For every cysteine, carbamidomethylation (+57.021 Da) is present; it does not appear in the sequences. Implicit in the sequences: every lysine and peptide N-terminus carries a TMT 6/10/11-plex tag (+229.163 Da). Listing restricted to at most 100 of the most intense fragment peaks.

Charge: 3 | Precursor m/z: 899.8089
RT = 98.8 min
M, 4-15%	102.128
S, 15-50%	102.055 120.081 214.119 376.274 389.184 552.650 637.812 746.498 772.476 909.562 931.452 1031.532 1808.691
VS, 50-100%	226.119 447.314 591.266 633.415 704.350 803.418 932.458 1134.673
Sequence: DMDLVEVNEAFAPQYLSVAK
Certainty: 0.99
Calculated mass: 2696.4137 Da
Precursor mass error: -3.3 ppm
Explained intensity: 87%
Precursor neutral mass: 2696.405 Da
Residues whose order the peaks leave open: D1-D3, N8-A12, P13-Q14, S17-V18
Assigned peaks:
  932.458 b6
  803.418 b5
  633.415 y4
  704.350 b4
  591.266 b3
  226.119 internal PQ
  447.314 y2
  1134.673 y8
  746.498 y5
  909.562 y6
  376.274 y1
  389.184 internal PQY
  214.119 internal VN
  1031.532 b7
  120.081 imm(F)
  102.055 imm(E)

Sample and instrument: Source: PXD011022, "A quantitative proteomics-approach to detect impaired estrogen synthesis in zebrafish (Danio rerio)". Source species: Danio rerio. Conditions of this sample: material: liver; time: 21 days exposure. Protein digestion was performed with trypsin. Instrument for these spectra: Q Exactive.